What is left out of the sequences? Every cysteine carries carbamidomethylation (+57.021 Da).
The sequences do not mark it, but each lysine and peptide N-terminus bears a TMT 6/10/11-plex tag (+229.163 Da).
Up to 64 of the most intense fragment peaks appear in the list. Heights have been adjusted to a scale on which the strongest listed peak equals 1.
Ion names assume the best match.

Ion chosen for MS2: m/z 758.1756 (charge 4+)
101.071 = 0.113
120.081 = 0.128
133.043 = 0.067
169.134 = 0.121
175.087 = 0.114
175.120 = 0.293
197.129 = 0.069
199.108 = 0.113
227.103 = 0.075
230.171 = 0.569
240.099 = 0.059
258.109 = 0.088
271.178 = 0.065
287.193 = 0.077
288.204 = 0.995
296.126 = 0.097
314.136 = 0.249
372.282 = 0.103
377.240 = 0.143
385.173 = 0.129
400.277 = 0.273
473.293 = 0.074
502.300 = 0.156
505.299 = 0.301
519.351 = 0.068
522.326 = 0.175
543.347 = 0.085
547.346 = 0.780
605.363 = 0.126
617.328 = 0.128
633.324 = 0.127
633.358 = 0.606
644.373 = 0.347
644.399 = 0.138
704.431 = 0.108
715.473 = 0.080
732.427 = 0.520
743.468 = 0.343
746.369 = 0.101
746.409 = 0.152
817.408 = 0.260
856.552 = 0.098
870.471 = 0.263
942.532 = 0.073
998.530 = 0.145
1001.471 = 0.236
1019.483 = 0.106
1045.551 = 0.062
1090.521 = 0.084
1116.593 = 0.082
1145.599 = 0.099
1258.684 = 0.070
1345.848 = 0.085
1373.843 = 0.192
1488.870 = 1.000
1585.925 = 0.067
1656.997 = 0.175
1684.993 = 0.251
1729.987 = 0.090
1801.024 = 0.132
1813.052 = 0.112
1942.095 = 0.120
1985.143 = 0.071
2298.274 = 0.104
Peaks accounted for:
101.071,Imm-Q
120.081,Imm-F
175.120,y1+
230.171,whole tag
296.126,int PTD-H2O
314.136,int PTD
377.240,b1+
385.173,int PTDA
505.299,b2+
543.347,int ANK
605.363,a3+
633.358,b3+
644.373,y6+
704.431,a4+
732.427,b4+
870.471,y8+
998.530,y10+
1045.551,b7+
1116.593,b8+
1145.599,y11+
1258.684,y12+
1729.987,y14+
1801.024,y15+
1985.143,y17+
2298.274,y20+
Call: FQQVPTDALANKLFGAPEPSTIAR
Reliability: high
Precursor error: -0.6 ppm
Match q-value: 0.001
From protein: La-related protein 1 (LARP1, Q6PKG0)
Species: Homo sapiens
Order not shown by the fragments: P5-D7, N11-K12, G15-A16, P17-E18, P19-A23

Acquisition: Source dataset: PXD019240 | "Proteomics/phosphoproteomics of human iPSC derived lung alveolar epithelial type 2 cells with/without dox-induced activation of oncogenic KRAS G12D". Source organism: Homo sapiens. Sample details: strain: iPSC line with NKX2-1 GFP and SFTPC tdTomato reporters; material: iPSC-derived alveolar epithelial type 2 cells; genotype: doxycycline-inducible KRAS G12D in AAVS1; extract: whole proteome; tmt mix: doxycycline vs vehicle. The peptides come from proteins digested with trypsin. Measurements were performed with Q Exactive HF-X as the instrument. Processing: isotope clusters collapsed and converted to charge 1; other peaks left as measured.